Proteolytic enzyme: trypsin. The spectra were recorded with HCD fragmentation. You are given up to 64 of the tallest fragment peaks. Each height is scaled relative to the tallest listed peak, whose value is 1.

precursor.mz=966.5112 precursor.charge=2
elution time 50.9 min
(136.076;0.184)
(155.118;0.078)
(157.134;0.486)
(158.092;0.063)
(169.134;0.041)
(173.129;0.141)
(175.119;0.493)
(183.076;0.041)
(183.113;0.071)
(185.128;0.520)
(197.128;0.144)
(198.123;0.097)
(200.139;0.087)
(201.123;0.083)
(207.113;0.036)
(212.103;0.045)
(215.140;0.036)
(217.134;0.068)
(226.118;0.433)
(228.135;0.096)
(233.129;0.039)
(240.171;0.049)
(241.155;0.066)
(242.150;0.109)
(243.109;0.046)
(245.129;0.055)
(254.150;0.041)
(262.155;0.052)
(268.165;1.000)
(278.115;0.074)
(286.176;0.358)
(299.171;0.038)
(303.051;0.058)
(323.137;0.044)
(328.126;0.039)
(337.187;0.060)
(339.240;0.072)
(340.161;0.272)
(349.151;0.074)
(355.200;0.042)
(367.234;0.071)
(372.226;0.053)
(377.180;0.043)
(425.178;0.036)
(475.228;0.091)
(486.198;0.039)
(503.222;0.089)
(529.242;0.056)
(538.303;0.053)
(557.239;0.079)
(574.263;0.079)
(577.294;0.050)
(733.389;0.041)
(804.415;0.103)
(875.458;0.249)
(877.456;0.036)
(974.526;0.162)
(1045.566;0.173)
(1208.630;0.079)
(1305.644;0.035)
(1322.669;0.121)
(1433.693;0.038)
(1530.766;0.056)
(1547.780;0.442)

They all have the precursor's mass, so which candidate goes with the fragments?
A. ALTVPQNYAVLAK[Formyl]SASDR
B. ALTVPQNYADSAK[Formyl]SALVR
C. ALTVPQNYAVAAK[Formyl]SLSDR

C = ALTVPQNYAVAAK[Formyl]SLSDR. In terms of matched b and y ions, the counts are 10 for A, 8 for B and 13 for C.

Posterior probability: 0.90
Peak identities: {"136.076": "imm(Y)", "157.134": "a2", "158.092": "y1-NH3", "169.134": "int. VP-CO", "173.129": "int. TV-CO", "175.119": "y1", "183.113": "int. TV-H2O", "185.128": "b2", "197.128": "int. VP", "198.123": "int. PQ-CO", "200.139": "int. AK[Formyl]-CO", "201.123": "int. TV", "215.140": "int. LT", "226.118": "int. PQ", "228.135": "int. AK[Formyl]", "242.150": "int. AVA", "243.109": "int. QN", "268.165": "b3-H2O", "278.115": "int. NY", "286.176": "b3", "299.171": "int. AAK[Formyl]", "340.161": "int. PQN", "349.151": "int. NYA", "367.234": "b4-H2O", "377.180": "y3", "503.222": "int. PQNY", "574.263": "int. PQNYA", "577.294": "y5", "733.389": "y6", "804.415": "y7", "875.458": "y8", "974.526": "y9", "1045.566": "y10", "1208.630": "y11", "1305.644": "y12-NH3", "1322.669": "y12", "1433.693": "y13-NH3", "1530.766": "y14-NH3", "1547.780": "y14"}